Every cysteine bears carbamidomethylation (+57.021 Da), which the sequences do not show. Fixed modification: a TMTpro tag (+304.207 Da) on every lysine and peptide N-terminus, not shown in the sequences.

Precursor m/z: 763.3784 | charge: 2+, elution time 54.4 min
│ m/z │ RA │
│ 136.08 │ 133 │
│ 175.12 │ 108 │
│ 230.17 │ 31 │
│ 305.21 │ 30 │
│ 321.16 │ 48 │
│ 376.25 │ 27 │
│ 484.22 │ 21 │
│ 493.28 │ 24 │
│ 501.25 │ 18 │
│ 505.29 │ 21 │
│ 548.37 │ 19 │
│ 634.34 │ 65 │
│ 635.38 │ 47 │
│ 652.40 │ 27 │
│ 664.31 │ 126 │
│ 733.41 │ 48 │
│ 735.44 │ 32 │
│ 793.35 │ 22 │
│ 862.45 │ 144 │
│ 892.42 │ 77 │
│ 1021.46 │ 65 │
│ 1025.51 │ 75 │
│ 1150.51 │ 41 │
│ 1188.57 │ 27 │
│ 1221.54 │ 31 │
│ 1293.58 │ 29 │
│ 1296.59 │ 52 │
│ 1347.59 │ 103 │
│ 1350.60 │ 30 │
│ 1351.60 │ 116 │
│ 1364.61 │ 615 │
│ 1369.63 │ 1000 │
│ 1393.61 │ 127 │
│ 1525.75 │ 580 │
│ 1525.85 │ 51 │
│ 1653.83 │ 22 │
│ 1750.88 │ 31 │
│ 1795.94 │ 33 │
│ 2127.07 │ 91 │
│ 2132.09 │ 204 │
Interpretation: AEEVEYYYR (almost certain)
Bond coverage: 8 of 8 | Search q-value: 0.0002 | Protein: Kinesin light chain (Klc2, A0A8I5Y868) | Location: 410-418 | Measured neutral mass: 1524.742 Da | Residues whose order the peaks leave open: none
Labelled peaks: precursor at 1525.75, b5 at 862.45, Imm-Y at 136.08, y4 at 664.31, y1 at 175.12, y6 at 892.42, b6 at 1025.51, y7 at 1021.46, b3 at 634.34, y2-NH3 at 321.16, b4 at 733.41, y8 at 1150.51, cleaved tag at 305.21, b1 at 376.25, b7 at 1188.57, y5 at 793.35, b2 at 505.29, y3-NH3 at 484.22, y3 at 501.25

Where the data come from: Taxon: Rattus norvegicus. Sample details: material: hippocampus; time: young adult (8 weeks old at start); tmt mix: ethanol gavage and water gavage rats; fraction: 10. Enzymatic digestion was performed using trypsin. Data were collected on Q Exactive HF.